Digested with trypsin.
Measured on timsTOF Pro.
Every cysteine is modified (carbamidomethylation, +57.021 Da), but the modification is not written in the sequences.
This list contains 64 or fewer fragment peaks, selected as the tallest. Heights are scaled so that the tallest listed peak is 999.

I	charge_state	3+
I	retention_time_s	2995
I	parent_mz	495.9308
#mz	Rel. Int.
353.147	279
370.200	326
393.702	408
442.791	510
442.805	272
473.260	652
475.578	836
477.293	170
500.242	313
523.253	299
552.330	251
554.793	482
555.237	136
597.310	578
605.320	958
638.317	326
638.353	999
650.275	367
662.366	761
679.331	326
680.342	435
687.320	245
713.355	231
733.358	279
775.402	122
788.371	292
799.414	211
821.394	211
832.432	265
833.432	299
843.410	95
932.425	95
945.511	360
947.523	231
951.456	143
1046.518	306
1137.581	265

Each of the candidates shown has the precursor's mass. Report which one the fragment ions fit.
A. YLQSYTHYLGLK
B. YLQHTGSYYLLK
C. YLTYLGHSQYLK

Best fit: C

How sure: secure
Peak annotations:
- 638.353: y5
- 775.402: y6
- 832.432: y7
- 945.511: y8
- 473.260: y8(2+)
- 554.793: y9(2+)
- 370.200: y9(3+)
- 605.320: y10(2+)
- 523.253: b4-H2O